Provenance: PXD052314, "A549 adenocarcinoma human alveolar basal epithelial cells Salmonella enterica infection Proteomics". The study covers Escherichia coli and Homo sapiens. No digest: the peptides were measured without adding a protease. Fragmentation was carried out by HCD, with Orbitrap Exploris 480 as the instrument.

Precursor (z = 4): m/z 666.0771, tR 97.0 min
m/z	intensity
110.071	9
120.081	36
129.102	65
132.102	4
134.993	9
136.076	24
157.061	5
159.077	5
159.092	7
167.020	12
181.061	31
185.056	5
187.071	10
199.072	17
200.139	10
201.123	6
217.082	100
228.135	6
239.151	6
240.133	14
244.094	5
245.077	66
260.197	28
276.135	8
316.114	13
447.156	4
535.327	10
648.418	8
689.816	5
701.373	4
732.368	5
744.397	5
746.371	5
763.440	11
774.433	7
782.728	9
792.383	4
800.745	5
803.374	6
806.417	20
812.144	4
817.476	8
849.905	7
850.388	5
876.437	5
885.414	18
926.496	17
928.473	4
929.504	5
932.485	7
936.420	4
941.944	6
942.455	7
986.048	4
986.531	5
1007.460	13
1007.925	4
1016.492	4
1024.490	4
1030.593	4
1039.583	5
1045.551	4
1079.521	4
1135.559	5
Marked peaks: 132.102 (y1 +L); 260.197 (y2 +K); 535.327 (y4 +FQ); 648.418 (y5 +I); 763.440 (y6 +D); 926.496 (y7 +Y); 1039.583 (y8 +I); 929.504 (y15++); 986.048 (y16++ +L); 701.373 (y17+++ +M); 744.397 (y18+++ +E); 782.728 (y19+++ +D); 806.417 (y20+++ +A); 245.077 (b2 +DE); 316.114 (b3 +A); 1007.460 (b17++); 217.082 (a2); 159.077 (AD-CO internal); 187.071 (AD internal); 201.123 (LS internal); 244.094 (DQ internal); 276.135 (FQ internal); 447.156 (ADEM internal); 120.081 (immonium F); 136.076 (immonium Y)
Top hit: DEADEMLSRGFKDQIYDIFQKL
How sure: 0.99
Modified residues: none | Calculated monoisotopic mass: 2660.2792 Da | Error: +0.0 ppm | Explained intensity: 55% | Bond coverage: 13 of 21 | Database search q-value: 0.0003 | Stretches of unproven order: D1-E2, S8-Q14, F19-Q20